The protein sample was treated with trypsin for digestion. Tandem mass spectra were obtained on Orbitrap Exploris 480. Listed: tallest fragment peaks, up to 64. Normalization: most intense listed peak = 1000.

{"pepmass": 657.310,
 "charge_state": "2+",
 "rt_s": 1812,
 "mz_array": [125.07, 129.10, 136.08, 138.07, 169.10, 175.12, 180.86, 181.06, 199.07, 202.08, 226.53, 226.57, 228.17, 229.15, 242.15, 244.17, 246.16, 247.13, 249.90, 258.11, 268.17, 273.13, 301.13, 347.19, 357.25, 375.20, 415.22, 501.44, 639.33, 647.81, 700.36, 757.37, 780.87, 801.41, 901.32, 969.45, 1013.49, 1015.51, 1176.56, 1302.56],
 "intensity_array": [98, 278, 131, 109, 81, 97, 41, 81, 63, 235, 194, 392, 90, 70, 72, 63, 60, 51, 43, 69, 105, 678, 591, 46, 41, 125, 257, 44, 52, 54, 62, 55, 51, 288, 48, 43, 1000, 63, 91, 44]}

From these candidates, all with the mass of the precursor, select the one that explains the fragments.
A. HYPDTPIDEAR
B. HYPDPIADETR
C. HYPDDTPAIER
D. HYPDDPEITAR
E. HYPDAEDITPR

The answer is A.

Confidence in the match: firm, 99%
What each peak is: 136.08 Imm-Y; 175.12 y1; 246.16 y2; 273.13 a2; 301.13 b2; 375.20 y3; 700.36 y6; 801.41 y7; 1013.49 y9; 1176.56 y10